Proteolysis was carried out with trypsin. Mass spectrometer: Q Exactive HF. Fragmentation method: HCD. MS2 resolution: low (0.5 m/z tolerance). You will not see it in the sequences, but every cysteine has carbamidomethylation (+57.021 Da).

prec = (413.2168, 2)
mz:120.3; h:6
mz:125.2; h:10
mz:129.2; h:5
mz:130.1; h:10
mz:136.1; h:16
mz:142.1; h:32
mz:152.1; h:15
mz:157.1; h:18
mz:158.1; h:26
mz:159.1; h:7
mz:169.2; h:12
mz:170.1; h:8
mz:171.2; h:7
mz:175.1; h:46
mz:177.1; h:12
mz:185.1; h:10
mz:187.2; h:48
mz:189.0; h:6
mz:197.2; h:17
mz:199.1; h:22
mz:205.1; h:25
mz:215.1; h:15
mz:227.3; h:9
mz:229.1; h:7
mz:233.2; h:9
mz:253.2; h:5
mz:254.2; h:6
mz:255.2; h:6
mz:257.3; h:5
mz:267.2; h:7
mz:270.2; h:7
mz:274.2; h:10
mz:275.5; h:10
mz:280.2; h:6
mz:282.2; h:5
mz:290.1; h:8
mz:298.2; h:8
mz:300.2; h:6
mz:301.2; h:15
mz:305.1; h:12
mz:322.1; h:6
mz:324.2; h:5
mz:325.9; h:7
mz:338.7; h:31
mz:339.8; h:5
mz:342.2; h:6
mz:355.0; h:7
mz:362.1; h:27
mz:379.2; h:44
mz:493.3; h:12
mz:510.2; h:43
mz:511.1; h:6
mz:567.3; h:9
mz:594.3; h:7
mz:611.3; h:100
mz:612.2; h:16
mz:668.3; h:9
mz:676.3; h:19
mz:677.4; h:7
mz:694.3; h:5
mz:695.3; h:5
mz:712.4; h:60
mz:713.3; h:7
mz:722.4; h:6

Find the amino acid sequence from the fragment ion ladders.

The neutral mass calculated from the precursor m/z 413.2168 and charge 2+ is 824.419 Da.

y ions read from the C-terminal end; the starting point is water plus a proton (19.018):
y1 175.1: +156.1 = R
y2 322.1: +147.0 = F
y3 379.2: +57.1 = G
y4 510.2: +131.0 = M
y5 611.3: +101.1 = T
y6 712.4: +101.1 = T
MH+ - last y ion: 113.0 = L/I

The match is the peptide LTTMGFR. Its calculated mass is 824.421 Da. Note that the steps do not separate L from I.

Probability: 99%
Explained peaks:
611.3	y5
712.4	y6
187.2	a2
175.1	y1
379.2	y3
510.2	y4
158.1	y1-17
157.1	y1-18
197.2	b2-18
612.2	y5 13C
215.1	b2
305.1	y2-17
493.3	y4-17
298.2	b3-18
713.3	y6 13C
594.3	y5-17
511.1	y4 13C
322.1	y2
694.3	y6-18